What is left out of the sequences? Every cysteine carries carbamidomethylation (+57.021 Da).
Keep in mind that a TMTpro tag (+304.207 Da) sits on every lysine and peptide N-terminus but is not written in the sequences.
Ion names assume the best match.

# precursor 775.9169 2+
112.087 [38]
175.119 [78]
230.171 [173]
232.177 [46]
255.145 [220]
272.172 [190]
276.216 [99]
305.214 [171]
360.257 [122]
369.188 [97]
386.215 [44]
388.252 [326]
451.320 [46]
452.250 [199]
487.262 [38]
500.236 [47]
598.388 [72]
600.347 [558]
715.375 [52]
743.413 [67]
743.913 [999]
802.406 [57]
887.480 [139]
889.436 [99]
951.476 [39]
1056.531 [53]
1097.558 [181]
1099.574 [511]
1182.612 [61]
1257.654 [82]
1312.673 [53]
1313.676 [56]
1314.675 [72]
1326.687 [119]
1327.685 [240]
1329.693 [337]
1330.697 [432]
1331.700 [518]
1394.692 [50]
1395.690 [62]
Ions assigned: y1 +R = 175.12, y2 +P = 272.17, y3 +N = 386.22, y4 +T = 487.26, y5 +L = 600.35, y6 +D = 715.38, y7 +S = 802.41, y8 +S = 889.44, y10 +PI = 1099.57, b1 +M[+15.9949] = 452.25, b6 = 951.48, y2-NH3 = 255.15, y3-NH3 = 369.19, b3-CH4SO = 598.39, b6-CH4SO = 887.48, prec-CH4SO^2+ = 743.91, int PISSD = 500.24, immonium R-NH3 = 112.09, intact tag = 305.21
Rank 1: M[+15.9949]PISSDLTNPR [high]
Mods: oxidation on M1
Elemental formula: C59[13C]7H112N16[15N]2O22S
Error: +6.3 ppm
Bond coverage: 9 of 10

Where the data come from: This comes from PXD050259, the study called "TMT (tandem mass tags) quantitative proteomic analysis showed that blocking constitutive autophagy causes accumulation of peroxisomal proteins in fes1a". In terms of species, the sample is from Arabidopsis thaliana. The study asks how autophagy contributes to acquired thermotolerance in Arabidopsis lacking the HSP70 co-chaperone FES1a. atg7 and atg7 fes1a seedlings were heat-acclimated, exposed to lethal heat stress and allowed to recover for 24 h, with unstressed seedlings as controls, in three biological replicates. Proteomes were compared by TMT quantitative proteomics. Conditions of this sample: material: seedlings; medium: MS solid medium. Proteins were subjected to digestion with trypsin. Fragmentation: HCD; instrument: Q Exactive HF.